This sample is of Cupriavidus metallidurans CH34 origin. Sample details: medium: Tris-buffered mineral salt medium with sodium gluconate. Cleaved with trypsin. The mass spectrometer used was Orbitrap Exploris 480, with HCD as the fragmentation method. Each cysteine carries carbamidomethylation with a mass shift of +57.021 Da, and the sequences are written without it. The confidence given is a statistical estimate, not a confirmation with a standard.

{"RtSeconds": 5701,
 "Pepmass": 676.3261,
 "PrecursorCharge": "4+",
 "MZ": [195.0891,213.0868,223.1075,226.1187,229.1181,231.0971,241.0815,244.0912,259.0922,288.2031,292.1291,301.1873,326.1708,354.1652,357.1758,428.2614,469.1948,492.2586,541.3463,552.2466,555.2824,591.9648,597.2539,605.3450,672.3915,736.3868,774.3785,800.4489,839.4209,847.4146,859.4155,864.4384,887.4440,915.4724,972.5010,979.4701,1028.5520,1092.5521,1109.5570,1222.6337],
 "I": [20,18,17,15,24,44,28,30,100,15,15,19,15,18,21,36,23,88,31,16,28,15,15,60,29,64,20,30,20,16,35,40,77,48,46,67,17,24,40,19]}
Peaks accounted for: 226.1187 internal PGA; 292.1291 internal GAY; 301.1873 y3; 357.1758 internal NEL; 552.2466 internal PGAYY; 555.2824 y10++; 591.9648 y16+++; 859.4155 y8; 887.4440 y16++; 972.5010 y9; 1109.5570 y10; 1222.6337 y11
Ranking: {"DSYQQGHIPGAYYLHLDNELSGPK": "90%"}
PTMs: none | Molecular formula: C121H176N32O39 | Theoretical neutral mass: 2701.2772 Da | Error: -0.7 ppm | Share of listed intensity explained: 27% | Bond coverage: 6 of 23 | From protein: Sulfurtransferase (sseA, Q1LK29) | Residues: 39-62 | Measured neutral mass: 2701.275 Da